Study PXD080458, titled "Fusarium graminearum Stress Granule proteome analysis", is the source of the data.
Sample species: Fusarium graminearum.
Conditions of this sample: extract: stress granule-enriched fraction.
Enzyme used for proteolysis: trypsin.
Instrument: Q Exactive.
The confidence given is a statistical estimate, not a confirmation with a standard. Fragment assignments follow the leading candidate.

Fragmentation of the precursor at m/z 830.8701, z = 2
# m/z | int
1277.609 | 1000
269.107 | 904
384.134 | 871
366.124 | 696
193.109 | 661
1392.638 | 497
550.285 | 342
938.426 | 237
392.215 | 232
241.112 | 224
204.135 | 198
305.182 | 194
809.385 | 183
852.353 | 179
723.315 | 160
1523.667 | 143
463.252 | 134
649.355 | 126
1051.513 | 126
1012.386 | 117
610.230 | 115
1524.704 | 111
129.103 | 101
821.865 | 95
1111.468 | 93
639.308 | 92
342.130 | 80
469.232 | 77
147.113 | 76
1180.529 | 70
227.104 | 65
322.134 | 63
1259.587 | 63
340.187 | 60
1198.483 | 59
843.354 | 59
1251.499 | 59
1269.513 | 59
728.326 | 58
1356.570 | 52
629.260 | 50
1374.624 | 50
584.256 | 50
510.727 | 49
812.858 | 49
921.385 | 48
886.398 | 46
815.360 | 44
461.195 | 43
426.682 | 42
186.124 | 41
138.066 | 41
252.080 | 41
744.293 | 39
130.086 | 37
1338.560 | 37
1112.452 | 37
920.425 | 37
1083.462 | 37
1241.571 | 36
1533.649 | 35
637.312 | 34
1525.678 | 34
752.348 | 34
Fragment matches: y1 at 147.113, y2 at 204.135, y3 at 305.182, y4 at 392.215, y5 at 463.252, y6 at 550.285, y7 at 649.355, y8 at 809.385, y9 at 938.426, y10 at 1051.513, y12 at 1277.609, y12^2 at 639.308, y13 at 1392.638, y14 at 1523.667, b2 at 269.107, b3 at 384.134, b5 at 610.230, b6 at 723.315, b7 at 852.353, b7^2 at 426.682, b8 at 1012.386, b9 at 1111.468, b10 at 1198.483, b11 at 1269.513, b12 at 1356.570, y1-H2O at 129.103, y1-NH3 at 130.086, y2-H2O at 186.124, y9-H2O at 920.425, y12-H2O at 1259.587, y13-H2O at 1374.624, b3-H2O at 366.124, b12-H2O at 1338.560, a2 at 241.112, a9 at 1083.462, precursor-H2O^2 at 821.865, internal PE at 227.104, internal PEI at 340.187, internal DPE at 342.130, internal PEIE at 469.232, internal PEIEC(+57.02) at 629.260, internal PEIEC(+57.02)V at 728.326
Peptide: HMDPEIEC(+57.02)VSASTGK
Match confidence: 99%
Alternative assignments: none in contention
Monoisotopic mass: 1659.7233 Da; Precursor mass error: +1.4 ppm; Protein: Ribosomal RNA-processing protein 40 (FUG_LOCUS55240, A0A4U9F230); Location: 181-195; Protein's organism: Gibberella zeae; Residues whose order the peaks leave open: P4-E5